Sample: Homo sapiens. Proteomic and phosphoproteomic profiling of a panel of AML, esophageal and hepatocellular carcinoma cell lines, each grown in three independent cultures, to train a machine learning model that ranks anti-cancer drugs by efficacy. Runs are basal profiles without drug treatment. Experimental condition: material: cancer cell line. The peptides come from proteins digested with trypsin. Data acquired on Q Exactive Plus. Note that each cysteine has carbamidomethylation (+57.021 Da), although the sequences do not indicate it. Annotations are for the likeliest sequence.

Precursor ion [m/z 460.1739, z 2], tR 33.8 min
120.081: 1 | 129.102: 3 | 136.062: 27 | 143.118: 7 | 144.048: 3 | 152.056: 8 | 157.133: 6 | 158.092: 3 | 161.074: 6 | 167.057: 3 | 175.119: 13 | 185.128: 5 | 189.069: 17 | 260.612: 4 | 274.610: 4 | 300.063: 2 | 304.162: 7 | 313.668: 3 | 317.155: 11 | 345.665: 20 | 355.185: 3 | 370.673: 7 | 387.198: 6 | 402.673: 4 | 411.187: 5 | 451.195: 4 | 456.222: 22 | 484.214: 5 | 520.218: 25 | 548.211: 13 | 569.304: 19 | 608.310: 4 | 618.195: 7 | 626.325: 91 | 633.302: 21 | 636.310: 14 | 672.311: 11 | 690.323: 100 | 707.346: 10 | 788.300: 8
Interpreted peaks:
175.119	y1
304.162	y2
451.195	y3
618.195	y4
788.300	y6
189.069	b2
158.092	y1-17
387.198	y3-64
520.218	y4-98
260.612	y4-98(2+)
633.302	y5-98
317.155	y5-98(2+)
690.323	y6-98
345.665	y6-98(2+)
161.074	a2
411.187	precursor-98(2+)
Best candidate: MGLS[Phospho]M[Oxidation]ER
ID confidence: 99%
Alternative assignments: none close
Monoisotopic mass: 918.3340 Da; Explained intensity: 48%; Bond coverage: 6 of 6; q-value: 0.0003; Neutral mass: 918.333 Da